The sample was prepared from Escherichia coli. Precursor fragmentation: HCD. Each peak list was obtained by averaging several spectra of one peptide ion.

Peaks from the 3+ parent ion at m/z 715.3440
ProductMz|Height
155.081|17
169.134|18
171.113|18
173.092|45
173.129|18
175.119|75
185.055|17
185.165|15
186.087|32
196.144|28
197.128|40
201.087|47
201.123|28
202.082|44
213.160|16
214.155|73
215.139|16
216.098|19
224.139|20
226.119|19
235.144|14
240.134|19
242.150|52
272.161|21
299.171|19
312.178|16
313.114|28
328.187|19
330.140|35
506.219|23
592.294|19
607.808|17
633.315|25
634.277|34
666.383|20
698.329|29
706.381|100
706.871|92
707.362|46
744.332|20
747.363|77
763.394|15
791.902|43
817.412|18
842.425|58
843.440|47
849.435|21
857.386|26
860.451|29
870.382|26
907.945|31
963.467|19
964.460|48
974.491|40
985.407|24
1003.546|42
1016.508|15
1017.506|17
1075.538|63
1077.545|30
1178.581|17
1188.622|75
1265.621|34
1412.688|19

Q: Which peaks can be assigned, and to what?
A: y5+ = 592.29; y7+ +EK = 849.44; y8+ +D = 964.46; y9+ +I = 1077.55; y10+ +T = 1178.58; y11+ +S = 1265.62; y11++ = 633.32; y12+ +F = 1412.69; y13++ +L = 763.39; y14++ +G = 791.90; y15++ +T = 842.43; y16++ +M = 907.95; b2+ +SN = 202.08; b3+ +Q = 330.14; y12-NH3++ = 698.33; y17-NH3++ = 963.47; b2-NH3+ = 185.06; b3-NH3+ = 313.11; int(TGL) = 272.16

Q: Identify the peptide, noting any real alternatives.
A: SNQMTGLFSTIDEKTSQEK
How sure: 0.99

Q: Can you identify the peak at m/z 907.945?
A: m/z 907.945: y16++, the last 16 residues (MTGLFSTIDEKTSQEK), charge 2+.